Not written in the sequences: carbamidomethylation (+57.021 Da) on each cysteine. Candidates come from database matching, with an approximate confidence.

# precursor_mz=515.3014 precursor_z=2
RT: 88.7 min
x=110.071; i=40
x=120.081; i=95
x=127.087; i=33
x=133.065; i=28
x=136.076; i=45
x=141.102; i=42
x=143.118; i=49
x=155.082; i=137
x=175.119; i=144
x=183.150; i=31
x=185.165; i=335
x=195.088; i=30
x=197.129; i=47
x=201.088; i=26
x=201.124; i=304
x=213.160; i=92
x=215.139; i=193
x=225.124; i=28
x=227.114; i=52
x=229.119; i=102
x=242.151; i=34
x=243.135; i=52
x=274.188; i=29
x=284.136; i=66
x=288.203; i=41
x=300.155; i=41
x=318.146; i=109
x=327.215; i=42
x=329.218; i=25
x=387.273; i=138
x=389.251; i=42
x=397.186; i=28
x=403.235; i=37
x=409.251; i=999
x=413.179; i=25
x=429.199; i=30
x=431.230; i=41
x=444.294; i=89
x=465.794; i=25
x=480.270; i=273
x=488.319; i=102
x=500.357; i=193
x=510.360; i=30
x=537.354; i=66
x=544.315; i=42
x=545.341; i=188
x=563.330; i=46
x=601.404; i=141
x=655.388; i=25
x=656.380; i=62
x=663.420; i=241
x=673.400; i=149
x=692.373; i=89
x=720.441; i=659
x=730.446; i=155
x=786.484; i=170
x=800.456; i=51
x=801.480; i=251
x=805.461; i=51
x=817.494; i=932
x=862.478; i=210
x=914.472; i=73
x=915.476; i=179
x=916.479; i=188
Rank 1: DLAEIVTIR - 0.99
Molecular formula: C45H80N12O15
Precursor error: +1.6 ppm
Explained intensity: 16%
Backbone bonds with an ion: 7 of 8
Protein: Uncharacterized protein Rv3403c (Rv3403c, P9WKZ5)
Species: Mycobacterium tuberculosis
Assigned peaks:
175.119  y1
201.124  a2
229.119  b2
288.203  y2
300.155  b3
389.251  y3
429.199  b4
488.319  y4
601.404  y5
730.446  y6
801.480  y7
Further peaks fit a co-eluting peptide: VLPGYILVR [z=2] - b2 213.160, y2 274.188, y3 387.273, y4 500.357, y5 663.420, y6 720.441, y7 817.494

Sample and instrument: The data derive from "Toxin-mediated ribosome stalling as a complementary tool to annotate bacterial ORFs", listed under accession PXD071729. Sampled organism(s): Mycobacterium tuberculosis H37Rv. The enzyme used for digestion was trypsin. Instrument | Orbitrap Eclipse.